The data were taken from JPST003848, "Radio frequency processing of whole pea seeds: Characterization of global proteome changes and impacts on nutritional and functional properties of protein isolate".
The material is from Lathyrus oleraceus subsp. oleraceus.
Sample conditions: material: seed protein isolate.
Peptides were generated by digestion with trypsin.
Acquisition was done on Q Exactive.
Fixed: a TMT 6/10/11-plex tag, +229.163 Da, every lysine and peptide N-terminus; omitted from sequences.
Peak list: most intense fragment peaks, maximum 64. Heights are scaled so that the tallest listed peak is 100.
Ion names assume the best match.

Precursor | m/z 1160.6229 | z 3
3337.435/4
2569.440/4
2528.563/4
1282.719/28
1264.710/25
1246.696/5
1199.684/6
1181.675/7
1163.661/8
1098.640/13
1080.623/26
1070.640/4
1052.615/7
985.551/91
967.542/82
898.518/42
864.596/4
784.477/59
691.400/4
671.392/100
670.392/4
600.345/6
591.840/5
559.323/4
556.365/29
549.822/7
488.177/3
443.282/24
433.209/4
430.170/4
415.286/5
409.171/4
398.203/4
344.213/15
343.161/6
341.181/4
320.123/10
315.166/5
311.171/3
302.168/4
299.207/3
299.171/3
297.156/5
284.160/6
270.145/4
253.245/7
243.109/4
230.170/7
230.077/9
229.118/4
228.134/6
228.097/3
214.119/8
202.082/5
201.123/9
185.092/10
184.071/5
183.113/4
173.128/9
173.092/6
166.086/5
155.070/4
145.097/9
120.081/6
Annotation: y1 +F 166.086; b1 +N 344.213; b2 +V 443.282; b3 +L 556.365; b4 +D 671.392; b5 +I 784.477; b6 +N 898.518; b7 +S 985.551; b8 +L 1098.640; b9 +T 1199.684; b7-H2O 967.542; b8-H2O 1080.623; b9-H2O 1181.675; b10-H2O 1282.719; a2 415.286; a8 1070.640; internal TA-CO 145.097; internal TA 173.092; internal SL-CO 173.128; internal SL-H2O 183.113; internal NS-H2O 184.071; internal SL 201.123; internal NS 202.082; internal VGG 214.119; internal IN 228.134; internal LD 229.118; internal DN 230.077; internal GQG 243.109; internal INS-H2O 297.156; internal IGQ 299.171; internal INS 315.166; internal GFD 320.123; internal DIN 343.161; internal GFDI 433.209; imm. F 120.081; cleaved tag 230.170
Peptide: NVLDINSLTTVGGVIGQGFDILGSTVDNLTAF (highly likely)
Error: +2.0 ppm | Cleavages seen: 10 of 31 | Precursor neutral mass: 3478.847 Da